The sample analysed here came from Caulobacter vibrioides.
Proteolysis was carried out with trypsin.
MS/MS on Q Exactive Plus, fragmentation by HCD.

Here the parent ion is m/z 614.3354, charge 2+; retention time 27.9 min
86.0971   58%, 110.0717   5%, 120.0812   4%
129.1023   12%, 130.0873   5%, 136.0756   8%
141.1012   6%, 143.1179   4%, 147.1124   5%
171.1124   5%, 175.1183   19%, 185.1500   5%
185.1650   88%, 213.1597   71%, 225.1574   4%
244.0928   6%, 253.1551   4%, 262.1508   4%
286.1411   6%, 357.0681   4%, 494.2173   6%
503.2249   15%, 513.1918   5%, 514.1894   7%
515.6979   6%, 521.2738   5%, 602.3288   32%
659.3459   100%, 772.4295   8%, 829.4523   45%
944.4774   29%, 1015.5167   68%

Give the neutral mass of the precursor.
It is 1226.656 Da, since (m/z − 1.00728) × 2 gives that value.

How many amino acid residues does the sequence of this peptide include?
The peptide has 13 residues.

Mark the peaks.
659.3459 -> y7; 185.1650 -> a2; 213.1597 -> b2; 1015.5167 -> y11; 86.0971 -> imm L/I; 829.4523 -> y9; 602.3288 -> y6; 944.4774 -> y10; 175.1183 -> y1; 772.4295 -> y8; 286.1411 -> DGL internal; 244.0928 -> ADG internal; 171.1124 -> GL internal; 262.1508 -> y2; 143.1179 -> GL-28 internal

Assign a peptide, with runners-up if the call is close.
* VLADGLGPSGVSR (highly likely, 90%)

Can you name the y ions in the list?
y1, y2, y6, y7, y8, y9, y10 and y11.

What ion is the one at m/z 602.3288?
Peak at m/z 602.3288, assigned y6: the last 6 residues (PSGVSR), charge 1+.